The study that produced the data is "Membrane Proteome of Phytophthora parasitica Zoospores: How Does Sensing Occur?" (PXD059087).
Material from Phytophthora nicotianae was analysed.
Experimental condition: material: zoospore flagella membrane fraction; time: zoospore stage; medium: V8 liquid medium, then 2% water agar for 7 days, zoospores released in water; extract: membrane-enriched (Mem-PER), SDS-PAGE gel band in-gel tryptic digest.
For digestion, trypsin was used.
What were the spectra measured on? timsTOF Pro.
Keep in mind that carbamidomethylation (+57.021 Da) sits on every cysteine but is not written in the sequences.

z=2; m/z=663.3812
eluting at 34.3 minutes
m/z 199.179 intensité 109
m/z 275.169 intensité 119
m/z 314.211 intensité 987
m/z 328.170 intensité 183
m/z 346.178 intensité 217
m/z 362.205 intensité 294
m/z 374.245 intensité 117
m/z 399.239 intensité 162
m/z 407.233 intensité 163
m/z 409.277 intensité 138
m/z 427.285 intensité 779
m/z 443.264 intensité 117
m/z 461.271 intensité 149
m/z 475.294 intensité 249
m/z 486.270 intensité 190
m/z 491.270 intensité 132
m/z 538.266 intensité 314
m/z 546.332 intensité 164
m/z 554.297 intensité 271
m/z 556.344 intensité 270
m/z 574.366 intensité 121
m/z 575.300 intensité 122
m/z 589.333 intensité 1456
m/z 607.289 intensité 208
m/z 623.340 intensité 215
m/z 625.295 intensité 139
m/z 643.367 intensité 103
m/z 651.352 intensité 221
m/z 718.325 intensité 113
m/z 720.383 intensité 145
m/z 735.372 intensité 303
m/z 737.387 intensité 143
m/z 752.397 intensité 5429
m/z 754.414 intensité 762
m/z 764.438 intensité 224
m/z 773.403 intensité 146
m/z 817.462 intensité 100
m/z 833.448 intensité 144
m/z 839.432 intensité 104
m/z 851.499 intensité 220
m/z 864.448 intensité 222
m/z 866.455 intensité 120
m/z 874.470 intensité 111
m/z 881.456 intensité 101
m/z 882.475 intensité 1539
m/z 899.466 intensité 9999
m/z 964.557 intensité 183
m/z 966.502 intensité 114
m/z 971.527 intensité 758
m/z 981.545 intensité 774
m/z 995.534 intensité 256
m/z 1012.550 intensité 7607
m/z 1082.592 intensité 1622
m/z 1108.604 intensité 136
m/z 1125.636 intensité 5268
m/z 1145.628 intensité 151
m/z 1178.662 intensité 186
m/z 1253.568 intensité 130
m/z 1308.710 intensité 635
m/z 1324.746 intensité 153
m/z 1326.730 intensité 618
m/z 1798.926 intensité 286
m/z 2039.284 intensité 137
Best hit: SIILFYNLSQK (99%)
Formula: C63H100N14O17; Monoisotopic mass: 1324.7391 Da; Mass error: +6.6 ppm; Share of listed intensity explained: 71%; Cleavages seen: 8 of 10; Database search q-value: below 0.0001; Protein match: H(+)-transporting two-sector ATPase (AM587_10013361, W2I7V0); Position in protein: 546-556; Taxon: Phytophthora nicotianae; Observed mass: 1324.748 Da; Order taken from the database: S1-I2, Q10-K11
Fragment matches:
y2: 275.169
y3: 362.205
y4: 475.294
y5: 589.333
y6: 752.397
y7: 899.466
y8: 1012.550
y9: 1125.636
b3: 314.211
b5: 574.366
b8: 964.557
y6-NH3: 735.372
y7-H2O: 881.456
y8-NH3: 995.534
y9-NH3: 1108.604
int ILF: 374.245
int LFYN: 538.266
Probably co-isolated: MLTVQSIFYPK, charge 2, m/z 663.86; its peaks: b3 346.178, y3 407.233, y4 554.297, y6 754.414, y7 882.475, y8 981.545, y9 1082.592